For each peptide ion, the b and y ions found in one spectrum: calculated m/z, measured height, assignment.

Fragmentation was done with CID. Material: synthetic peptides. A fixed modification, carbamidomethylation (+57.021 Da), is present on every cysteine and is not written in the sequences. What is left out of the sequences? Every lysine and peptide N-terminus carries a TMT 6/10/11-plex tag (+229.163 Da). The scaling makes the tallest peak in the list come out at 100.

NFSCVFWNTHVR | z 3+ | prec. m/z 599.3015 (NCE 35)
175.12 4 y1
256.65 2 y4²⁺
274.19 12 y2
313.67 6 y5²⁺
344.21 7 b1
406.71 22 y6²⁺
411.25 19 y3
480.25 25 y7²⁺
491.28 9 b2
512.29 33 y4
529.78 7 y8²⁺
578.31 15 b3
609.80 13 y9²⁺
626.34 83 y5
738.34 52 b4
761.86 22 b10²⁺
811.39 28 b11²⁺
812.42 100 y6
837.41 87 b5
959.48 50 y7
984.48 52 b6
1058.55 4 y8
1170.56 4 b7
1284.60 1 b8
1385.65 2 b9

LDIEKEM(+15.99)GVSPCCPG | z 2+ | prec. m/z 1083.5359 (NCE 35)
333.12 7 y3
343.25 3 b1
458.28 28 b2
493.15 2 y4
571.37 5 b3
590.21 39 y5
667.38 3 b7²⁺
677.24 28 y6
695.89 6 b8²⁺
700.41 18 b4
745.42 19 b9²⁺
776.31 1 y7
788.94 27 b10²⁺
833.33 3 y8
837.46 3 b11²⁺
917.48 27 b12²⁺
980.36 5 y9
997.49 100 b13²⁺
1046.02 2 b14²⁺
1057.67 12 b5
1186.71 24 b6
1333.74 10 b7
1390.77 6 b8
1466.66 7 y11
1489.83 39 b9
1576.87 36 b10
1595.71 3 y12
1708.79 9 y13
1823.82 3 y14
1833.95 3 b12

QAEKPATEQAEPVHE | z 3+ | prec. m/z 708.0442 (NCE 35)
285.12 12 y2
358.23 2 b1
429.27 1 b2
458.29 8 b4²⁺
481.24 11 y4
542.33 2 b6²⁺
555.76 1 y10²⁺
558.31 3 b3
592.86 5 b7²⁺
610.28 3 y5
657.38 12 b8²⁺
681.32 2 y6
721.41 15 b9²⁺
756.92 11 b10²⁺
782.91 2 y12²⁺
821.45 100 b11²⁺
869.97 28 b12²⁺
882.95 2 y14²⁺
915.57 4 b4
919.51 84 b13²⁺
938.42 2 y8
1207.56 2 y11

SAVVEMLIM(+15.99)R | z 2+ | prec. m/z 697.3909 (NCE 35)
317.20 25 b1
322.15 3 y2
388.24 42 b2
435.24 6 y3
454.24 2 y7²⁺
487.31 62 b3
539.29 2 y9²⁺
548.32 8 y4
586.38 45 b4
679.36 64 y5
715.42 100 b5
808.41 24 y6
846.46 37 b6
907.47 36 y7
959.54 52 b7
1006.54 20 y8
1072.63 40 b8
1077.58 19 y9
1219.66 19 b9

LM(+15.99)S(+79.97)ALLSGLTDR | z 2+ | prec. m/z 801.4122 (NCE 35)
343.25 6 b1
391.19 3 y3
473.27 2 y9²⁺
490.29 5 b2
504.28 2 y4
561.30 13 y5
630.29 12 y11²⁺
648.33 23 y6
657.29 3 b3
728.33 2 b4
761.42 100 y7
841.41 11 b5
874.50 10 y8
945.54 32 y9
954.49 12 b6
1041.53 1 b7
1098.55 3 b8
1112.53 3 y10
1211.63 3 b9
1259.57 5 y11
1427.71 6 b11

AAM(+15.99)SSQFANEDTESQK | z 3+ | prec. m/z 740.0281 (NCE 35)
301.21 5 b1
360.71 2 y4²⁺
372.24 3 b2
376.28 79 y1
504.33 53 y2
519.28 10 b3
533.27 7 y7²⁺
590.29 18 y8²⁺
591.37 100 y3
606.31 7 b4
625.81 10 y9²⁺
693.34 13 b5
720.41 29 y4
806.89 27 y12²⁺
821.40 49 b6
850.40 4 y13²⁺
936.48 27 y6
959.44 4 y15²⁺
968.47 26 b7
1039.51 40 b8
1065.53 7 y7
1153.55 14 b9
1179.57 8 y8
1250.61 7 y9
1282.59 13 b10
1397.62 9 b11
1498.67 1 b12

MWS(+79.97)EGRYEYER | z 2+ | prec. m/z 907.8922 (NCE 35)
304.16 1 y2
361.21 7 b1
458.22 13 y6²⁺
467.22 37 y3
486.73 5 y7²⁺
547.29 16 b2
551.25 1 y8²⁺
596.27 7 y4
610.26 2 b7²⁺
634.75 9 y9²⁺
674.78 3 b8²⁺
714.29 10 b3
727.79 6 y10²⁺
756.32 10 b9²⁺
759.33 13 y5
843.33 100 b4
972.45 36 y7
1056.45 12 b6
1101.50 21 y8
1219.52 6 b7
1268.49 15 y9
1348.56 15 b8
1454.57 3 y10
1511.62 1 b9
1640.67 15 b10

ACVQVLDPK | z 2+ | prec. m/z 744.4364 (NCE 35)
301.21 2 b1
376.28 3 y1
461.24 2 b2
473.33 94 y2
560.31 3 b3
588.36 2 y3
688.36 4 b4
701.44 2 y4
787.43 6 b5
800.51 1 y5
900.52 5 b6
928.57 1 y6
1015.54 100 b7

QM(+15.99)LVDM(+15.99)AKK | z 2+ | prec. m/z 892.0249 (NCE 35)
358.23 9 b1
376.28 17 y1
476.31 17 y4²⁺
505.26 6 b2
618.35 15 b3
639.90 2 y7²⁺
704.39 6 b8²⁺
713.41 19 y8²⁺
717.42 19 b4
733.53 15 y2
804.57 17 y3
832.44 92 b5
951.61 100 y4
979.48 4 b6
1050.52 4 b7
1066.63 23 y5
1165.70 11 y6
1278.79 9 y7
1407.77 9 b8
1425.82 11 y8

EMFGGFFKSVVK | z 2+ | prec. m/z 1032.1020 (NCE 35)
359.21 28 b1
376.28 55 y1
475.34 34 y2
490.25 41 b2
574.41 16 y3
583.39 8 y6²⁺
637.32 26 b3
656.92 12 y7²⁺
661.44 39 y4
685.43 13 y8²⁺
694.34 19 b4
701.88 24 b8²⁺
713.94 24 y9²⁺
745.40 49 b9²⁺
751.36 25 b5
787.48 20 y10²⁺
794.93 61 b10²⁺
844.47 74 b11²⁺
853.00 100 y11²⁺
898.43 34 b6
1018.70 24 y5
1045.50 16 b7
1165.77 35 y6
1312.84 14 y7
1369.86 23 y8
1402.76 41 b8
1426.88 50 y9
1489.79 18 b9
1573.95 23 y10
1588.86 29 b10
1687.93 51 b11
1704.99 25 y11